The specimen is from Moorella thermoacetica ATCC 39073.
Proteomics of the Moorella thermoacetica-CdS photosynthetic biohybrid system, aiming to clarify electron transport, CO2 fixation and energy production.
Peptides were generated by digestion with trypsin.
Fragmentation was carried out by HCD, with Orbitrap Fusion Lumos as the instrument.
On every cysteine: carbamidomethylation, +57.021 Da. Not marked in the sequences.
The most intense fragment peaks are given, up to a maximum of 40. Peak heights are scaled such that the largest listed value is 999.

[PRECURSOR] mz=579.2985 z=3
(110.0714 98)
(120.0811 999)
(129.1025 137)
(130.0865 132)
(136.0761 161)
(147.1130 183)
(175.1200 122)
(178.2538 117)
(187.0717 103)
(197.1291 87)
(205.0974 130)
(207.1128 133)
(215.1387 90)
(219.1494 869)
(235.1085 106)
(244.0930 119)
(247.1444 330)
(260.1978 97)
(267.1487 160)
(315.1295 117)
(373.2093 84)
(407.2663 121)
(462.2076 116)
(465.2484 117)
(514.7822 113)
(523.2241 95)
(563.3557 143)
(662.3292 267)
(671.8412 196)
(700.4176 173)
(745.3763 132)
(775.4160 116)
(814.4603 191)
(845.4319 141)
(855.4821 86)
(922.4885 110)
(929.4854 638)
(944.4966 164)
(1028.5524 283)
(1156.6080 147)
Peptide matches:
1) VFFGEGAVN(+0.98)NHGVFLK [95%]
Calculated monoisotopic mass: 1734.8730 Da
Mass error: +0.4 ppm
Share of listed intensity explained: 72%
Backbone bonds with an ion: 11 of 15
Observed mass: 1734.874 Da
Order not shown by the fragments: V1-F2, G4-E5, G6-A7, G12-V13
Annotated peaks: {"147.11": "y1", "260.20": "y2", "407.27": "y3", "563.36": "y5", "700.42": "y6", "814.46": "y7", "929.49": "y8", "465.25": "y8++", "1028.55": "y9", "514.78": "y9++", "1156.61": "y11", "671.84": "y13++", "745.38": "y14++", "247.14": "b2", "129.10": "y1-H2O", "130.09": "y1-NH3", "219.15": "a2", "187.07": "internal GE", "205.10": "internal FG", "244.09": "internal GEG", "315.13": "internal GEGA", "110.07": "Imm-H", "120.08": "Imm-F"}